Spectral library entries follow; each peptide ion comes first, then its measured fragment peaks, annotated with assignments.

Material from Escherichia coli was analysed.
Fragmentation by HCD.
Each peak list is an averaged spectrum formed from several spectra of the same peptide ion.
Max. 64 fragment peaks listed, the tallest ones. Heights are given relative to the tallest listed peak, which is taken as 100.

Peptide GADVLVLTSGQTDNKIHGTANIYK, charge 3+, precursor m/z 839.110
981.009 100% <y18²⁺>
924.467 82% <y17²⁺>
244.093 77% <b3>
1030.547 70% <y19²⁺>
343.161 69% <b4>
185.165 63%
456.245 59% <b5>
315.167 54% <a4>
873.943 44% <y16²⁺>
1087.086 41% <y20²⁺>
903.469 38% <y8>
274.118 36%
555.314 32% <b6>
830.425 30% <y15²⁺>
428.251 30% <a5>
310.176 24% <y2>
972.501 21% <y18-NH3²⁺>
187.108 17% <int DV-CO>
357.177 15%
1022.036 15% <y19-NH3²⁺>
1016.553 15% <y9>
438.235 15% <b5-H2O>
411.224 14%
915.958 14% <y17-NH3²⁺>
410.240 13%
972.003 13% <y18-H2O²⁺>
537.304 13% <y4>
1258.690 13% <y11>
527.319 12% <a6>
767.411 12%
328.187 12% <int DVL>
915.464 10% <y17-H2O²⁺>
769.881 10%
1021.539 9% <y19-H2O²⁺>
510.293 9%
1474.767 9% <y13>
175.119 9%
1078.577 8% <y20-NH3²⁺>
668.399 8% <b7>
826.421 8%
569.331 7%
442.230 7%
865.433 7% <y16-NH3²⁺>
215.103 7% <int DV>
737.885 7% <y13²⁺>
1373.718 7% <y12>
397.207 7%
423.260 6% <y3>
298.139 6%
1058.547 6%
312.228 6% <int VLV>
1195.605 6%
385.209 6%
907.953 6%
709.386 6% <y6>
312.154 6%
1078.078 6% <y20-H2O²⁺>
1144.646 5% <y10>
629.848 5% <y11²⁺>
687.363 5% <y12²⁺>
802.406 5%
713.340 5%
215.138 5% <int LT>
851.415 4%
Conf.: almost certain

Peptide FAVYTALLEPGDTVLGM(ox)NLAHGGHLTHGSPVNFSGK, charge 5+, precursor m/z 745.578
120.081 100% <immonium F>
219.113 94% <b2>
270.109 77% <int PGD>
748.396 58% <y7>
191.118 51% <a2>
110.071 50% <immonium H>
102.055 45% <immonium E>
371.156 44% <int PGDT>
892.454 42% <y9>
129.102 40% <y1-H2O>
353.146 40%
204.134 38% <y2>
291.167 38% <y3>
147.113 37% <y1>
552.278 35% <y5>
136.076 34% <immonium Y>
653.330 33% <b6>
215.139 31% <int LT>
816.408 30% <y16²⁺>
470.225 26% <int PGDTV>
155.082 26% <int PG>
243.134 25% <int LE>
318.182 24% <b3>
1035.521 24% <y21-CH4SO²⁺>
766.416 24% <b7>
175.119 24%
173.129 24% <int TV-CO>
635.320 23% <b6-H2O>
851.928 23% <y17²⁺>
1029.515 23% <y10>
1067.522 23% <y21²⁺>
452.215 23%
318.146 22% <int LGM(ox)>
438.236 22% <y4>
442.230 22%
515.260 22% <y10²⁺>
274.104 21% <int GDT>
201.124 20% <int TV>
199.181 19% <int LL-CO>
130.086 19% <y1-NH3>
747.880 19% <y15²⁺>
1130.568 18% <y11>
906.452 18%
1092.063 18% <y22-CH4SO²⁺>
835.431 17% <y8>
286.177 17% <int TAL>
227.176 17% <int LL>
1124.067 17% <y22²⁺>
749.711 17% <y22³⁺>
472.256 16%
185.165 15%
373.182 15%
464.178 15%
965.491 15% <y19²⁺>
712.016 14% <y21³⁺>
336.156 14% <int YTA>
173.092 14% <int TA>
247.109 13%
256.093 13% <int GDT-H2O>
355.162 13%
449.240 13% <int YTAL>
311.172 13% <int PVN>
619.347 13%
319.108 13% <int GM(ox)N>
Conf.: almost certain

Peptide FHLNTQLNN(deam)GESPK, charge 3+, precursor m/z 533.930
193.097 100%
136.076 66%
847.403 55%
120.081 52% <immonium F>
203.121 40%
790.387 33%
823.404 33%
129.102 32% <y1-H2O>
244.108 32%
746.331 32% <y7>
580.283 31%
436.230 30%
732.377 28%
752.368 27%
350.134 26%
244.165 25% <y2>
147.113 25% <y1>
130.065 23%
632.288 23% <y6>
517.260 23% <y5>
251.150 22%
651.321 22%
285.134 22% <b2>
175.119 21%
816.460 20%
781.381 19%
249.123 18%
741.367 18% <b6>
398.221 18% <b3>
130.086 17% <y1-NH3>
835.404 17%
216.114 17%
221.092 17%
331.197 16% <y3>
435.248 15%
859.416 14% <y8>
597.288 14%
231.116 14%
277.118 14%
132.081 14%
613.306 12% <b5>
729.303 12% <y7-NH3>
279.097 12%
659.347 12%
703.374 12%
187.086 12%
630.337 12%
141.102 12%
260.197 11%
617.352 11%
595.298 11% <b5-H2O>
201.124 10%
306.666 10%
159.091 10%
421.172 10%
173.128 10%
607.292 10%
707.345 9%
512.261 9% <b4>
307.159 9% <b5²⁺>
477.263 9%
185.165 8%
166.061 8%
606.291 8%
Conf.: almost certain

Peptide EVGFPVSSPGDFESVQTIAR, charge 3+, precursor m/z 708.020
199.181 100%
956.484 97%
774.448 91% <y7>
588.348 89% <y5>
175.119 76% <y1>
971.574 76%
233.129 75%
608.805 64%
201.124 64% <a2>
771.439 55%
793.422 53%
261.124 52%
830.398 50%
460.292 48% <y4>
169.134 45%
782.516 45%
618.286 45%
694.315 44%
251.122 43%
832.417 43%
807.402 41%
270.108 41% <int PGD>
903.493 39% <y8>
1119.550 39%
285.156 37%
449.203 36%
829.395 35%
678.397 34%
687.416 33% <y6>
286.138 30% <b3>
1216.602 30%
731.371 30%
147.113 30%
197.129 29%
418.241 28%
870.508 28%
246.157 27% <y2>
227.176 27%
230.077 27%
843.941 26%
1060.602 26%
211.108 25% <b2-H2O>
229.117 25% <b2>
260.197 24%
173.129 24%
571.389 24%
640.292 23%
302.135 23%
1155.714 23%
660.330 23% <y12²⁺>
183.113 22%
387.203 22%
1319.662 22% <y12>
301.115 22%
248.161 21%
256.166 21%
405.214 21%
359.240 20% <y3>
300.155 20%
284.161 20% <int PVS>
803.417 20%
157.134 20%
531.329 20%
546.219 19% <int PGDFE>
Conf.: almost certain